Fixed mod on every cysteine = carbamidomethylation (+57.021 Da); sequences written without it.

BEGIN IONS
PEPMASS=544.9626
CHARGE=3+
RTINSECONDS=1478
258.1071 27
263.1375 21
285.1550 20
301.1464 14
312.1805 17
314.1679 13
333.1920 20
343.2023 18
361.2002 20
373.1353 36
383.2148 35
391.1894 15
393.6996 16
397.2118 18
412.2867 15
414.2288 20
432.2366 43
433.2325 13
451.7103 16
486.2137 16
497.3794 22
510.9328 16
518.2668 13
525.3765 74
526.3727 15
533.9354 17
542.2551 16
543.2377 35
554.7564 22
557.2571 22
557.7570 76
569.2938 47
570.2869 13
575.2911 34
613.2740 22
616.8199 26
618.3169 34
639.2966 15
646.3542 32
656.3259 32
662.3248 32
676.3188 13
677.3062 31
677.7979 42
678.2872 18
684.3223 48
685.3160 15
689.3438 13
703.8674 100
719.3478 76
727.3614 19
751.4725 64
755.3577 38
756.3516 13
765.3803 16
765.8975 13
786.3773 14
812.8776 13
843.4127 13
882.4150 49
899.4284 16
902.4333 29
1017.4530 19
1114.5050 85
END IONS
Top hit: KLGLIPEYGSGGQWK 99%
Mods: none | Chemical formula: C76H117N19O21 | Precursor error: -0.7 ppm | Matched intensity: 24% | Taxon: Myxococcus xanthus | Precursor neutral mass: 1631.866 Da
Peak assignments:
333.1920,y2
412.2867,b4
497.3794,a5
518.2668,y4
525.3765,b5
554.7564,y10 2+
575.2911,y5
662.3248,y6
719.3478,y7
751.4725,b7
882.4150,y8
Probably mixed in: YVQEPDFADWAHR (3+), giving b2 263.1375, y2 312.1805, y3 383.2148, y4 569.2938, y5 684.3223, y6 755.3577, y8 1017.4530, y9 1114.5050

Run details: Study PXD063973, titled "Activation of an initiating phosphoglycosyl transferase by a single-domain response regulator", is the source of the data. This sample is of Myxococcus xanthus DK 1622 origin. Recorded for this sample: strain: DK1622 background; material: cells. The peptides result from digestion with trypsin. Acquisition: HCD on Orbitrap Exploris 480.